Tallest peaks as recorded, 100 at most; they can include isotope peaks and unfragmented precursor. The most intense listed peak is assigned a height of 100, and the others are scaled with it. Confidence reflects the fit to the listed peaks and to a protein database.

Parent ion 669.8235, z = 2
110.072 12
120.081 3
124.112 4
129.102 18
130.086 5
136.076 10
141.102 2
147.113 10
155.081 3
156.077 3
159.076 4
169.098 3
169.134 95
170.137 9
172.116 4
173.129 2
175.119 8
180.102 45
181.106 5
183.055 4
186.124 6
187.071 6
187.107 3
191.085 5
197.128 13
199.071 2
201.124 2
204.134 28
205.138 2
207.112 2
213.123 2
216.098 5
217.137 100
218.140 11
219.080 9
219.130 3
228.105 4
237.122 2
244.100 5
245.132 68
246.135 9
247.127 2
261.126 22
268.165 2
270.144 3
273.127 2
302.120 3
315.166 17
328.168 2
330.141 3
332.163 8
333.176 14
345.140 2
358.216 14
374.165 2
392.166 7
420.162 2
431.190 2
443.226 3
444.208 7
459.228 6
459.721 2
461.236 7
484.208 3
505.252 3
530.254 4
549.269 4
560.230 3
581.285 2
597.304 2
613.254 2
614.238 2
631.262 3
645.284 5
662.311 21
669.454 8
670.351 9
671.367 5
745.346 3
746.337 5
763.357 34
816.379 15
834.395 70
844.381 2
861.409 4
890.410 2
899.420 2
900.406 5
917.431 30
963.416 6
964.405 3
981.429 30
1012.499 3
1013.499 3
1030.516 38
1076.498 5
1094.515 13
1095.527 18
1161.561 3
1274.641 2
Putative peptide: LMLM[Oxidation]ATNSQEGK
Estimated probability: 0.99
Chemical formula: C54H95N15O20S2
Theoretical neutral mass: 1337.6319 Da
Error: +0.4 ppm
Share of listed intensity explained: 68%
Neutral mass: 1337.632 Da
Order not shown by the fragments: L1-M2, N7-S8
Fragment ions:
129.102 → y1-H2O
130.086 → y1-NH3
147.113 → y1
159.076 → internal EG-CO
186.124 → y2-H2O
187.071 → internal EG
187.107 → y2-NH3
191.085 → internal M[Oxidation]A-CO
204.134 → y2
205.138 → y2 M+1
216.098 → internal TN
217.137 → a2
218.140 → a2 M+1
219.080 → internal M[Oxidation]A
245.132 → b2
246.135 → b2 M+1
261.126 → internal LM[Oxidation]
315.166 → y3-H2O
330.141 → internal NSQ
332.163 → internal LM[Oxidation]A
333.176 → y3
345.140 → internal SQE
358.216 → b3
374.165 → internal ATNS
392.166 → internal MLM[Oxidation]
431.190 → internal TNSQ
443.226 → y4-H2O
444.208 → y4-NH3
461.236 → y4
505.252 → b4
530.254 → y5-H2O
645.284 → y6-NH3
662.311 → y6
745.346 → y7-H2O
746.337 → y7-NH3
763.357 → y7
816.379 → y8-H2O
834.395 → y8
917.431 → y9-CH4SO
963.416 → y9-H2O
964.405 → y9-NH3
981.429 → y9
1030.516 → y10-CH4SO
1076.498 → y10-H2O
1094.515 → y10
1095.527 → y10 M+1
1161.561 → y11-CH4SO

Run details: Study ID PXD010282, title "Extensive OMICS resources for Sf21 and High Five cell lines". The study covers Spodoptera frugiperda and Trichoplusia ni. Proteogenomic resource study building genome assemblies and gene predictions for the insect cell lines Sf21 (Spodoptera frugiperda) and High Five (Trichoplusia ni). Deep proteomes of each cell line were acquired to validate predicted genes; there is no experimental treatment. Sample conditions: strain: Sf21; material: cells; extract: tryptic peptides, high pH reversed-phase prefractionated; method: MaxQuant Andromeda peak list, HCD FTMS. Proteolytic enzyme: trypsin. Fragments with a clear isotope pattern were recalculated as singly charged ions.